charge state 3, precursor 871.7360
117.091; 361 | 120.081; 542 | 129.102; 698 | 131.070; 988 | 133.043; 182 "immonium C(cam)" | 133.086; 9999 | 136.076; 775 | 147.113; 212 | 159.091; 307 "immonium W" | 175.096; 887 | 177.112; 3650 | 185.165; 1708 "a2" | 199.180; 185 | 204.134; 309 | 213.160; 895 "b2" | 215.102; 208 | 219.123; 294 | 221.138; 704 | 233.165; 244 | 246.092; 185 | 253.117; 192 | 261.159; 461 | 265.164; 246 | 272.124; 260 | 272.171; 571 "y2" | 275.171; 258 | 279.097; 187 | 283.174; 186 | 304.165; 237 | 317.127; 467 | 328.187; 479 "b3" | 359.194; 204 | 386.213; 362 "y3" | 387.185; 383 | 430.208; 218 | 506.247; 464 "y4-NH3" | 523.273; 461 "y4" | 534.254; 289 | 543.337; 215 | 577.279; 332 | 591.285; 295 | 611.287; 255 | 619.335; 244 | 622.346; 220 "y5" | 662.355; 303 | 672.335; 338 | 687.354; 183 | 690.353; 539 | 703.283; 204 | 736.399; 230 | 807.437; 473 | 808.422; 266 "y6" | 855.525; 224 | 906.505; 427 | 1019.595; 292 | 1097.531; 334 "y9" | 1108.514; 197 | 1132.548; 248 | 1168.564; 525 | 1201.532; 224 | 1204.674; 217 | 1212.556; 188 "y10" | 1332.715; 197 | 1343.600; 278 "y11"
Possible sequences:
#1 IVDAC(+57.02)EANGVQIMDGTMWVHNPR (prob. 90%)
Elemental formula: C110H173N33O35S3
Matched intensity: 18%
Bonds covered: 10 of 22
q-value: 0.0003
From protein: Uncharacterized oxidoreductase At4g09670 (At4g09670, Q9SZ83)
Location: 114-136
Protein's organism: Arabidopsis thaliana
Neutral mass: 2612.186 Da

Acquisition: Source organism: Arabidopsis thaliana. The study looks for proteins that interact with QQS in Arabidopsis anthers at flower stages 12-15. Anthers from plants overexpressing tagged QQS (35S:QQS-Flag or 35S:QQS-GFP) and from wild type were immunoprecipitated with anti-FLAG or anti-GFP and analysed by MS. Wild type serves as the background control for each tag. Conditions of this sample: material: anthers; time: flower stage 12-15; genotype: QQS overexpression (35S:QQS-Flag); extract: anti-FLAG immunoprecipitation. The digesting enzyme was trypsin. Which instrument and fragmentation? LTQ and HCD.